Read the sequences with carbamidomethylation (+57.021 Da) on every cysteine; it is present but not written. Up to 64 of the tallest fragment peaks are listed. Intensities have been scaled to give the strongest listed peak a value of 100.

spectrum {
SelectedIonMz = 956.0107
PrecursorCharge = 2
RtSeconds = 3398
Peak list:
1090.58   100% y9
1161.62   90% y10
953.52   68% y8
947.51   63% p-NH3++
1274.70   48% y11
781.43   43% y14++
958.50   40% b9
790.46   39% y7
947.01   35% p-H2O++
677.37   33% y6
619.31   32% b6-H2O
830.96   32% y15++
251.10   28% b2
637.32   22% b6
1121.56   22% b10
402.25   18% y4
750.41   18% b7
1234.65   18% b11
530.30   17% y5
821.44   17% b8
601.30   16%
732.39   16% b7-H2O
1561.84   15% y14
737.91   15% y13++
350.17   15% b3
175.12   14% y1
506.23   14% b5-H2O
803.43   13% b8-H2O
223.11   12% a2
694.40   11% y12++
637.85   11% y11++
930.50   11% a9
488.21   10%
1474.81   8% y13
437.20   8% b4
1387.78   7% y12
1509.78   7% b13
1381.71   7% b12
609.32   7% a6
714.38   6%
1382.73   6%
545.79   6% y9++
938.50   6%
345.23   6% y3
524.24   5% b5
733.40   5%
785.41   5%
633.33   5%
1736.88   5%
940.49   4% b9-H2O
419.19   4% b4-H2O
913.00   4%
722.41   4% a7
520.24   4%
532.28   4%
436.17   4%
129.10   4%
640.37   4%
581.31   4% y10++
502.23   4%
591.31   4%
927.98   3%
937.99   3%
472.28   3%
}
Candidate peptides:
#1 SYVSSLLAHYLFQGGLR (near certain)
Monoisotopic mass: 1910.0050 Da; Error: +0.9 ppm; Share of listed intensity explained: 91%; Precursor neutral mass: 1910.007 Da

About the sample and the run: Fragment ions were generated by HCD. The peptides are synthetic standards.